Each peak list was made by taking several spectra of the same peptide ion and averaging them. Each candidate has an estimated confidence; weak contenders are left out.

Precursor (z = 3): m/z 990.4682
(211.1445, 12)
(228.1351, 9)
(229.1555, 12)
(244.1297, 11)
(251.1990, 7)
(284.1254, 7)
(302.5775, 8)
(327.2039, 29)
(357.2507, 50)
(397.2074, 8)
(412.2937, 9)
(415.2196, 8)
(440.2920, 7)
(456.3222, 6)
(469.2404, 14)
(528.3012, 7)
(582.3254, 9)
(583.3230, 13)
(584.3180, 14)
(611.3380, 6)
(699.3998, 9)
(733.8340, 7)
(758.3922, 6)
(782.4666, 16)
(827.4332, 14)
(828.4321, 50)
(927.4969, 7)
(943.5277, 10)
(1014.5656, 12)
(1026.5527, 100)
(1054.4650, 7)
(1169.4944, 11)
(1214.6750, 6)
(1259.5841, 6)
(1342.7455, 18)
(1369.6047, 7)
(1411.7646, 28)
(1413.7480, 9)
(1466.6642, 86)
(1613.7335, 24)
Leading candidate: SEITESNGSSSMASVC(cam)GASLALMDAGVPIK
How sure: about even
Peak identities: 357.2507 y3; 456.3222 y4; 699.3998 y7; 943.5277 y9; 1014.5656 y10; 1214.6750 y12; 1342.7455 y14

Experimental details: Source organism: Escherichia coli. Fragmentation method: HCD.